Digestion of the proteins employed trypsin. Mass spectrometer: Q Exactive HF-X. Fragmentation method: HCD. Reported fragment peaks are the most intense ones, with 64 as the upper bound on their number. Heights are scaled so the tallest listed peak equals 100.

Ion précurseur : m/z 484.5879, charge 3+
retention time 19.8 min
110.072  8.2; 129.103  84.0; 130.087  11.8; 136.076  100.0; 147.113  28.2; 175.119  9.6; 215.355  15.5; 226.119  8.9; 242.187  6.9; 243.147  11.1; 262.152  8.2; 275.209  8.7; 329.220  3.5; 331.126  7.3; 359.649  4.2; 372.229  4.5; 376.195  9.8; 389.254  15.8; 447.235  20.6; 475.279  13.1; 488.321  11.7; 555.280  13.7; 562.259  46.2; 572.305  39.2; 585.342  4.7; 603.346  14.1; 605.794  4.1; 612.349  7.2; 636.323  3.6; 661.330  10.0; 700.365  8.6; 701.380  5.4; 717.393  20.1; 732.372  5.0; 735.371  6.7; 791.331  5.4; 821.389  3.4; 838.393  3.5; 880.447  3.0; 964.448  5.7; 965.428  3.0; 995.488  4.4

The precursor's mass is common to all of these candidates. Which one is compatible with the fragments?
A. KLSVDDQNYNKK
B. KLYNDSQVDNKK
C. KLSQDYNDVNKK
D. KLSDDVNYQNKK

C fits best. Compare the matched b and y ions: 6 for A, 6 for B, 14 for C and 6 for D.

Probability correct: 99%
Ions assigned: y1-H2O = 129.103, y1-NH3 = 130.087, Y immonium = 136.076, y1 = 147.113, b2 = 242.187, internal-NK = 243.147, y2 = 275.209, b3 = 329.220, internal-SQD = 331.126, y3-NH3 = 372.229, y3 = 389.254, y4 = 488.321, b5-NH3 = 555.280, b5 = 572.305, y5-H2O = 585.342, y5 = 603.346, y10++ = 605.794, y6-NH3 = 700.365, y6 = 717.393, b6 = 735.371, y7 = 880.447, b8 = 964.448, y8 = 995.488